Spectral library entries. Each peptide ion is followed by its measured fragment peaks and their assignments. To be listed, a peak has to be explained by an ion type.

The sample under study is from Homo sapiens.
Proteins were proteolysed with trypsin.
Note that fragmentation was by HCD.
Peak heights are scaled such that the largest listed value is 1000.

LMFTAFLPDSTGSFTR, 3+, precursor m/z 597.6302
120.081[324] = imm(F),
175.119[74] = y1,
185.093[92] = PD-CO internal,
213.087[382] = PD internal,
217.137[364] = a2,
219.114[58] = AF internal,
231.114[59] = FT-H2O internal,
245.133[191] = b2,
249.123[74] = FT internal,
259.141[54] = y2-NH3,
261.160[84] = FL internal,
300.120[91] = PDS internal,
302.150[140] = FTA-H2O internal,
320.161[189] = FTA internal,
332.194[63] = AFL internal,
380.163[50] = MFT internal,
433.248[83] = TAFL internal,
451.205[55] = MFTA internal,
475.225[93] = y9-H2O++,
475.721[87] = y9-NH3++,
484.227[795] = y9++,
510.268[90] = y4,
536.291[45] = a5,
540.770[53] = y10++,
546.278[151] = b5-H2O,
564.289[86] = b5,
567.288[724] = y5,
668.336[273] = y6,
693.342[91] = b6-H2O,
711.357[86] = b6,
755.366[746] = y7,
852.391[77] = y8-H2O,
870.395[565] = y8,
949.444[163] = y9-H2O,
967.447[1000] = y9
Confidence: 0.99